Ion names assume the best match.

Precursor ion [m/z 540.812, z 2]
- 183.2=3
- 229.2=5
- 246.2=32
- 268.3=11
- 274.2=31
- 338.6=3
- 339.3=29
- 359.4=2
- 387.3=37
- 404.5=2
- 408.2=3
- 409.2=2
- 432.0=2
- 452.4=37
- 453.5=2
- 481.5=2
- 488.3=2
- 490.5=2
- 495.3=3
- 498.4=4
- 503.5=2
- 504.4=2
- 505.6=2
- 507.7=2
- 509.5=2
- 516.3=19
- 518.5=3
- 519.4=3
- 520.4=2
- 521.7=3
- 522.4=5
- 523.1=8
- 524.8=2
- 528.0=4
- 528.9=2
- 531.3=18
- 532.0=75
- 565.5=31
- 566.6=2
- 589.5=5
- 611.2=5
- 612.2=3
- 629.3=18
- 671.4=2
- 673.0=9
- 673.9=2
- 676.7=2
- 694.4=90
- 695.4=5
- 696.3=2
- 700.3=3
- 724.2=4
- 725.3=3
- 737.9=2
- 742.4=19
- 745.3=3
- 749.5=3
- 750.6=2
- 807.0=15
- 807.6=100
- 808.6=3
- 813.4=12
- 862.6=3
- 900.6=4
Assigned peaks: y2 +SR(+6) (268.3), y3 +A (339.3), y4 +L (452.4), y5 +I (565.5), y6 +E (694.4), y7 +I (807.6), b2 +C(cam)L (274.2), b3 +I (387.3), b4 +E (516.3), b5 +I (629.3), b6 +L (742.4), b7 +A (813.4), b8 +S (900.6), b4-H2O (498.4), a2 (246.2), a4 (488.3), p-H2O++ (532.0), y4 M+1 (453.5), y5 M+1 (566.6), y6 M+1 (695.4), y7 M+1 (808.6)
Top candidate: C(cam)LIEILASR(+6)
P(correct): 0.99
Alternative assignments: none found
Modified residues: carbamidomethylation on C1 and a heavy SILAC label on R9; Precursor neutral mass: 1079.609 Da

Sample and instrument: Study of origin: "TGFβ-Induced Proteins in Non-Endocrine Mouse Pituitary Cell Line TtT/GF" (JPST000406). Sample origin: Mus musculus. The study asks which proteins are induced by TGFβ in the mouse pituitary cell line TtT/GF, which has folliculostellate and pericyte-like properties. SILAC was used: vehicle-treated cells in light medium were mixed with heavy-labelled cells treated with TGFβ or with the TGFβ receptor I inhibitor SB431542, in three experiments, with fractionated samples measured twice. Recorded for this sample: strain: TtT/GF; material: cultured cells; silac mix: vehicle (light) and SB431542 TGFβ receptor I inhibitor (heavy); fraction: fraction 9. The protease used was trypsin. Spectra were acquired on LTQ Orbitrap. MS2 resolution: low (0.5 m/z tolerance).